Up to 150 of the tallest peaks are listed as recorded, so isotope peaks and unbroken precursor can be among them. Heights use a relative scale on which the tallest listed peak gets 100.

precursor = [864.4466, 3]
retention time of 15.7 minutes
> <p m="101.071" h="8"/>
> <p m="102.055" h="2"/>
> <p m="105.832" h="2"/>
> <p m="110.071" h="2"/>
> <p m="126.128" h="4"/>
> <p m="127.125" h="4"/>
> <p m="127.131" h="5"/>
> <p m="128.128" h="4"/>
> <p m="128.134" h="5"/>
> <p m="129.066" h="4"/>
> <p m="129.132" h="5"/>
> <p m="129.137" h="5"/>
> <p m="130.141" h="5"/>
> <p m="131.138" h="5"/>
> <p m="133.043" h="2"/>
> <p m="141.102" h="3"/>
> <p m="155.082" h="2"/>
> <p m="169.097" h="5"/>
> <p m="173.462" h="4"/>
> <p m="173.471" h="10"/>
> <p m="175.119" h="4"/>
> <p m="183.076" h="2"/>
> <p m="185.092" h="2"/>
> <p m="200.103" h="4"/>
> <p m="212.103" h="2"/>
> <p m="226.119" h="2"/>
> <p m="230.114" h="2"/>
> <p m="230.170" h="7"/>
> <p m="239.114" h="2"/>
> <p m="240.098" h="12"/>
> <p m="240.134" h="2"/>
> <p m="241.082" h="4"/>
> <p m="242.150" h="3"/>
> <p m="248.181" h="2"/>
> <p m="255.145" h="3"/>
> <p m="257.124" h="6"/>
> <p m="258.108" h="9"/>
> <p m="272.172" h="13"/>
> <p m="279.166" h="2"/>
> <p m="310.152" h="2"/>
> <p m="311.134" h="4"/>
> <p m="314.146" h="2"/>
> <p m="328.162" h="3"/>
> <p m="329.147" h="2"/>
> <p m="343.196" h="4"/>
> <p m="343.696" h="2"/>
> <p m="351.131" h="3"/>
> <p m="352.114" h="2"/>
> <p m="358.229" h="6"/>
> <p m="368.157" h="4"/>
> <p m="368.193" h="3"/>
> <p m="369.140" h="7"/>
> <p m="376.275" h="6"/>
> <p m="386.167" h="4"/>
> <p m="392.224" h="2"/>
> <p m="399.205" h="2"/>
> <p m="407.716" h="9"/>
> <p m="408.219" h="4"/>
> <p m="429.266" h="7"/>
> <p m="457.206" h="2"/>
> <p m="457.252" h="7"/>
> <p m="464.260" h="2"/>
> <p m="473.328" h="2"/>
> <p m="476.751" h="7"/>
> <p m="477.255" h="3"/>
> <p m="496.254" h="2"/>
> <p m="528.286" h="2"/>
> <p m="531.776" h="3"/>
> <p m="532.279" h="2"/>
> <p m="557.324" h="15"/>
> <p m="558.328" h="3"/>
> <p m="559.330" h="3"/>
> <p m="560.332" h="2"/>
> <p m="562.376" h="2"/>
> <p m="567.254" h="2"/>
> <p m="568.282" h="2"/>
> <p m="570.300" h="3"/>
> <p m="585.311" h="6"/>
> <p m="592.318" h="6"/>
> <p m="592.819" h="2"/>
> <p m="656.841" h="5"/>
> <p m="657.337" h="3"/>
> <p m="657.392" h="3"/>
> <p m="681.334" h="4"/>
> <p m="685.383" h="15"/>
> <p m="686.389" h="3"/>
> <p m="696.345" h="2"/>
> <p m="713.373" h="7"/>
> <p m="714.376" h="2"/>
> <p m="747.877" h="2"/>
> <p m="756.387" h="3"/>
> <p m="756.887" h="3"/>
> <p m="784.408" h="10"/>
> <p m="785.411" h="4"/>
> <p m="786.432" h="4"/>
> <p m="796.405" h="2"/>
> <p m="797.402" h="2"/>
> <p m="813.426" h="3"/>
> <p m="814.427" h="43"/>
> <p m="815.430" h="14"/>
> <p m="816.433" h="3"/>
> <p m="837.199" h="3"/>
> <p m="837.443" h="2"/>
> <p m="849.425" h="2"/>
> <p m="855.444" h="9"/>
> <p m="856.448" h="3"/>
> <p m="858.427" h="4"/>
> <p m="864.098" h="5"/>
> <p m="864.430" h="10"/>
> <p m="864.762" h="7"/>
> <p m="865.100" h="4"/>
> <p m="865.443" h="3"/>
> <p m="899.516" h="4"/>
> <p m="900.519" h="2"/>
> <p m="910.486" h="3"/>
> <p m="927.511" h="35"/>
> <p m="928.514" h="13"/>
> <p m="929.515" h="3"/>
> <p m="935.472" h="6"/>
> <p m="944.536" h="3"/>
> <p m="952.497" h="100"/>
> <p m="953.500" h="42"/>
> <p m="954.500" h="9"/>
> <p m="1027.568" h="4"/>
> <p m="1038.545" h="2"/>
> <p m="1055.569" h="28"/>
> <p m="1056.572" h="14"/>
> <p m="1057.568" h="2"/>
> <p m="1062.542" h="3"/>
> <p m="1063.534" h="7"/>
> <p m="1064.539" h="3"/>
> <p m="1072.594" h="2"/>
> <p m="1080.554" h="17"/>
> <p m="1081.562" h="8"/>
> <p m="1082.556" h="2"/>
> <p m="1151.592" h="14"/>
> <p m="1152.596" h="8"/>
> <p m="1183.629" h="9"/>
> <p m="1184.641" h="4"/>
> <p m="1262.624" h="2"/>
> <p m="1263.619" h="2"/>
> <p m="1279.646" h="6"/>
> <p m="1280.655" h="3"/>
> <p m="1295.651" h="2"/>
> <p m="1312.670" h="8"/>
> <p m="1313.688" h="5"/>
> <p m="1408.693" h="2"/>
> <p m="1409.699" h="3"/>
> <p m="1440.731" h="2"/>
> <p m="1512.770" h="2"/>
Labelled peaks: 101.071 -> Imm-Q; 102.055 -> Imm-E; 126.128 -> reporter; 127.125 -> reporter; 127.131 -> reporter; 128.128 -> reporter; 128.134 -> reporter; 129.132 -> reporter; 129.137 -> reporter; 130.141 -> reporter; 131.138 -> reporter; 141.102 -> int. PA-28; 169.097 -> int. PA; 175.119 -> y1; 200.103 -> int. AQ; 226.119 -> int. QP; 230.114 -> int. QE-28; 230.170 -> tag ion; 240.098 -> int. QE-18; 240.134 -> int. PAA; 242.150 -> int. LQ; 255.145 -> y2-17; 257.124 -> int. QQ; 258.108 -> int. QE; 272.172 -> y2; 314.146 -> int. QQG; 328.162 -> int. AQQ; 329.147 -> int. Q(deam)QA; 358.229 -> b1; 368.157 -> int. QQE-18; 368.193 -> int. AQPA; 386.167 -> int. QQE; 429.266 -> b2; 457.206 -> int. AQQE; 457.252 -> y4; 476.751 -> y9^2; 477.255 -> y9^2 isotope; 496.254 -> int. PAAQQ; 557.324 -> b3; 558.328 -> b3 isotope; 568.282 -> y5-17; 585.311 -> y5; 657.392 -> a4; 685.383 -> b4; 686.389 -> b4 isotope; 696.345 -> y6-17; 713.373 -> y6; 714.376 -> y6 isotope; 784.408 -> y7; 785.411 -> y7 isotope; 786.432 -> a5; 797.402 -> b5-17; 814.427 -> b5; 815.430 -> b5 isotope; 816.433 -> b5 2nd isotope; 855.444 -> y8; 856.448 -> y8 isotope; 899.516 -> a6; 900.519 -> a6 isotope; 910.486 -> b6-17; 927.511 -> b6; 928.514 -> b6 isotope; 929.515 -> b6 2nd isotope; 935.472 -> y9-17; 952.497 -> y9; 953.500 -> y9 isotope; 954.500 -> y9 2nd isotope; 1027.568 -> a7; 1038.545 -> b7-17; 1055.569 -> b7; 1056.572 -> b7 isotope; 1057.568 -> b7 2nd isotope; 1063.534 -> y10-17; 1064.539 -> y10-17 isotope; 1080.554 -> y10; 1081.562 -> y10 isotope; 1082.556 -> y10 2nd isotope; 1151.592 -> y11; 1152.596 -> y11 isotope; 1183.629 -> b8; 1184.641 -> b8 isotope; 1262.624 -> y12-17; 1263.619 -> y12-17 isotope; 1279.646 -> y12; 1280.655 -> y12 isotope; 1295.651 -> b9-17; 1312.670 -> b9; 1408.693 -> y13; 1409.699 -> y13 isotope; 1440.731 -> b10
Leading candidate: (tmt)-QAQQELQQQ(deam)QAQPAAQQGQPR
Posterior probability: 99%
Modifications: a TMT 6/10/11-plex tag on the N-terminus and deamidation on Q9
Elemental formula: C104[13C]4H176N35[15N]O38
Error: +5.0 ppm
Matched intensity: 78%
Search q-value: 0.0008
Protein match: ATP-dependent RNA helicase DHH1 (CTHT_0018310, G0S2S5)
Location: 468-488
Protein's organism: Chaetomium thermophilum
Measured neutral mass: 2590.318 Da
Order taken from the database: G18-Q19

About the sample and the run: Taxon: Thermochaetoides thermophila. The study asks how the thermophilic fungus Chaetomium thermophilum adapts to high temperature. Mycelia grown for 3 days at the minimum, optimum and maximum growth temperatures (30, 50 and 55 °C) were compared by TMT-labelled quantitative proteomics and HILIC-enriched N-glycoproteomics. The sample: strain: CGMCC 3.17990; material: mycelium; medium: CCM medium; time: 3 days growth; temperature: 30, 50 and 55 °C mixed in one TMT set; fraction: 1. Cleavage enzyme: trypsin. The measurements used Q Exactive Plus as the mass spectrometer and HCD for fragmentation.